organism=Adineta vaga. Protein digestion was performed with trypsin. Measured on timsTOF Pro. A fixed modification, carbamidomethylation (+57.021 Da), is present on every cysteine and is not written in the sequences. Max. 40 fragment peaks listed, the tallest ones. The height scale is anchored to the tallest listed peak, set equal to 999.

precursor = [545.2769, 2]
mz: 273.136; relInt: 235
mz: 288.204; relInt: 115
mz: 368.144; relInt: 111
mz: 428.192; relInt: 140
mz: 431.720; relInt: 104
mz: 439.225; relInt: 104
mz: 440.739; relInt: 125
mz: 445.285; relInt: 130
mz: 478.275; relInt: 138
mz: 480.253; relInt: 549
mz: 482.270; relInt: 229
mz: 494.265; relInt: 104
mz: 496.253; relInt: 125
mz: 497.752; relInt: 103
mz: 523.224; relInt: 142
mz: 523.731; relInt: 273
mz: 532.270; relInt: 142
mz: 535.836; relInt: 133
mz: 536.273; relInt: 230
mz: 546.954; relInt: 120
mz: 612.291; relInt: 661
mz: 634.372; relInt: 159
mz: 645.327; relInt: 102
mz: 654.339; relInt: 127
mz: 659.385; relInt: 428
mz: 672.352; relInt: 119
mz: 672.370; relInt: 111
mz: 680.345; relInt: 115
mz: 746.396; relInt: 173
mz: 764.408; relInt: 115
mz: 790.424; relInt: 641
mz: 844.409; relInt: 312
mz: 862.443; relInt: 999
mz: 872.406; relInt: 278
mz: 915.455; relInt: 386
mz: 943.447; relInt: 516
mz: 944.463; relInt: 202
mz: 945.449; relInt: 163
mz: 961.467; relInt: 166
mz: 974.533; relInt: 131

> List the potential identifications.
[-17.0265]-QTGWRPYAK - 95%

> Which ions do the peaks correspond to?
612.291 (b5); 943.447 (b8); 915.455 (a8); 844.409 (a7); 872.406 (b7); 536.273 (precursor-H2O²⁺); 634.372 (y5); 428.192 (b7-NH3²⁺); 478.275 (y4)

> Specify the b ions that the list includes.
b5, b7 and b8.

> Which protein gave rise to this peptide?
Uncharacterized protein (EDS130_LOCUS15242, A0A814HDT3, Adineta ricciae), residues 53 to 61 (not unique: other genes encoding it, 1).

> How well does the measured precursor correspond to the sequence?
m/z (calc) = 545.2774; error = -1.0 ppm.

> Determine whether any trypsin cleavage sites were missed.
No site was missed.